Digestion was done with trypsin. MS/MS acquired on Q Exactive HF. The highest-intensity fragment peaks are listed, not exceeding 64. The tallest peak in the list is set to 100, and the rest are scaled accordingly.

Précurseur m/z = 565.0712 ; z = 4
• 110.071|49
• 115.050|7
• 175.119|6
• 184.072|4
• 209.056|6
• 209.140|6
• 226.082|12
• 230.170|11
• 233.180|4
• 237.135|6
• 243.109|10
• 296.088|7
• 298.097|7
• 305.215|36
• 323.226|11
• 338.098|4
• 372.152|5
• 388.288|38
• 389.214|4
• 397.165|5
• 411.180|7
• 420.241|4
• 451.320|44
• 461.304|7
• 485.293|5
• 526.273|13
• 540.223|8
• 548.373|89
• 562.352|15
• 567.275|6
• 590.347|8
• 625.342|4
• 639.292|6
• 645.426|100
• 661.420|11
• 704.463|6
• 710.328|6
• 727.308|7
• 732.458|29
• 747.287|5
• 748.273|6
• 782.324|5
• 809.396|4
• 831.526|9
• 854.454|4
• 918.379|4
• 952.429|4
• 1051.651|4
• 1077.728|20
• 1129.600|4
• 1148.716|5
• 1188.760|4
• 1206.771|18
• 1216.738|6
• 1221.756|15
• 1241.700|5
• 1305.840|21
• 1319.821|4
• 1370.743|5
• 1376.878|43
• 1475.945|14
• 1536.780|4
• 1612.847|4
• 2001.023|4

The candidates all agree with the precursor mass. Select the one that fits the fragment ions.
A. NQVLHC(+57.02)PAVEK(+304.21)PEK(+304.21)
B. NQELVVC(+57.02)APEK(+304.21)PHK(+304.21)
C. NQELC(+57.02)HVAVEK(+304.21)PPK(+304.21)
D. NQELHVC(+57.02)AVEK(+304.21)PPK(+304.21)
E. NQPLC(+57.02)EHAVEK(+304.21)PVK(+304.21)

Selected: C, NQELC(+57.02)HVAVEK(+304.21)PPK(+304.21).

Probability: 99%
Fragment ions:
ion	m/z
H immonium	110.071
int. HV-CO	209.140
b2-NH3	226.082
int. HV	237.135
b2	243.109
int. C(+57.02)H	298.097
intact tag	305.215
b3	372.152
int. C(+57.02)HV	397.165
int. LC(+57.02)H	411.180
y1	451.320
int. ELC(+57.02)H	540.223
y2	548.373
int. EK(+304.21)	562.352
y3	645.426
int. VEK(+304.21)	661.420
int. AVEK(+304.21)	732.458
b6	782.324
b8	952.429
y4	1077.728
y5-H2O	1188.760
y5	1206.771
y6	1305.840
y7	1376.878
y8	1475.945
b11	1612.847